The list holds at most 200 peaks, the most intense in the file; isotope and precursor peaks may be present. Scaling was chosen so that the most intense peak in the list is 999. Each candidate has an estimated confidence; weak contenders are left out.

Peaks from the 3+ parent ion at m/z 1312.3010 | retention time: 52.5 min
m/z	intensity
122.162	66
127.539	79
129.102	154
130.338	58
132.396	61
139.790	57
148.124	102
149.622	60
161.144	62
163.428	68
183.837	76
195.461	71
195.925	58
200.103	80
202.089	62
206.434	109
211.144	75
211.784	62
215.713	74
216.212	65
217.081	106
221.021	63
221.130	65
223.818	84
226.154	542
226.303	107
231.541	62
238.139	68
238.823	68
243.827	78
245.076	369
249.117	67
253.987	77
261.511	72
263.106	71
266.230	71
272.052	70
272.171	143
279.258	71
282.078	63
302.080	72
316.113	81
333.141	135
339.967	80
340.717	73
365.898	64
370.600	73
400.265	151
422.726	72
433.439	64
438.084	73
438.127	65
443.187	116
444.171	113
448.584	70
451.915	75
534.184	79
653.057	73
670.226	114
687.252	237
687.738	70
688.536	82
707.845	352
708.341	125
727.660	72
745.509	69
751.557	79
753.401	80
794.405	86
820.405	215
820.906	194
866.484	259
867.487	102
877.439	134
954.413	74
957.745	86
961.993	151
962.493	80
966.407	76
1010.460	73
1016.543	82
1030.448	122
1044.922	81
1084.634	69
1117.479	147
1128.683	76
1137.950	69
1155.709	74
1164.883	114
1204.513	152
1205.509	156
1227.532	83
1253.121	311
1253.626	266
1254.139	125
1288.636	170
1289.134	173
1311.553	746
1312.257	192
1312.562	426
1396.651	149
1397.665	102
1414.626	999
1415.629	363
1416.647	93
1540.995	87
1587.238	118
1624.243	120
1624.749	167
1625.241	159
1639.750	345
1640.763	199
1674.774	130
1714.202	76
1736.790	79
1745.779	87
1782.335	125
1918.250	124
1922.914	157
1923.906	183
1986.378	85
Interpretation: DEAQNEGPATESEAPLKEDGLLPKPLSSGGEEEEKPR via the M+1 peak, low, 60%
Observed mass: 3933.881 Da (M+1 peak)
Interpreted peaks:
- y2 +PR, 272.171
- y3 +K, 400.265
- y13^2, 707.845
- b2 +DE, 245.076
- b3 +A, 316.113
- b4 +Q, 444.171
- b6 +NE, 687.252
- b6-NH3, 670.226
- a2, 217.081
- y13^2 iso1, 708.341

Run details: The sample was obtained from Homo sapiens. Proteolysis: trypsin. Dissociation method: HCD.